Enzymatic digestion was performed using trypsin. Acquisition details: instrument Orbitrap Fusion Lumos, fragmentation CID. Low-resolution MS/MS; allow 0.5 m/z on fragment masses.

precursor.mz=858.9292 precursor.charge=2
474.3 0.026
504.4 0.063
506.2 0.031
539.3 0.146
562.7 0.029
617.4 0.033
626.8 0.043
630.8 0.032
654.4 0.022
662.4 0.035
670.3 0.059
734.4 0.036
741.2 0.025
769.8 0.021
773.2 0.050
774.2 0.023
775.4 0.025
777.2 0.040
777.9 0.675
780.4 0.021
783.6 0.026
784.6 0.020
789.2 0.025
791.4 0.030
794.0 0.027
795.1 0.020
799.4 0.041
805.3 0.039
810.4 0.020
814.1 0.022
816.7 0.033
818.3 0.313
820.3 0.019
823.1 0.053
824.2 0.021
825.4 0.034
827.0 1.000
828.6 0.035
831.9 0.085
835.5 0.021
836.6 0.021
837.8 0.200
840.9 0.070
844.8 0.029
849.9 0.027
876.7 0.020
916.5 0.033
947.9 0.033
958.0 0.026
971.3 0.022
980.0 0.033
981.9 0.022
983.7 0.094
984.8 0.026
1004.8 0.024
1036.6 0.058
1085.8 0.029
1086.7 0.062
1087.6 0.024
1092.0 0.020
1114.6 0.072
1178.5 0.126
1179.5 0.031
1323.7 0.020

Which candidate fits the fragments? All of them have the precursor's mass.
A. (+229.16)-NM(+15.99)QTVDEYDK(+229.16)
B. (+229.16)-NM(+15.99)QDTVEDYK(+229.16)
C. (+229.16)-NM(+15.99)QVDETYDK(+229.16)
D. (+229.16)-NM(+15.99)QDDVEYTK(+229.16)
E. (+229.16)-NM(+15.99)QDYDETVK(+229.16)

(+229.16)-NM(+15.99)QDTVEDYK(+229.16), candidate B. Matching the b and y ions to the spectrum gives 2 for A, 7 for B, 1 for C, 3 for D and 3 for E.

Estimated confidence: 99%
Marked peaks:
  539.3 y_2
  654.4 y_3
  783.6 y_4
  983.7 y_6
  734.4 b_4
  835.5 b_5
  1178.5 b_8
  474.3 b_2-NH3
  818.3 b_5-NH3
  916.5 b_6-H2O
  1323.7 b_9-H2O
  984.8 y_6 M+1
  1179.5 b_8 M+1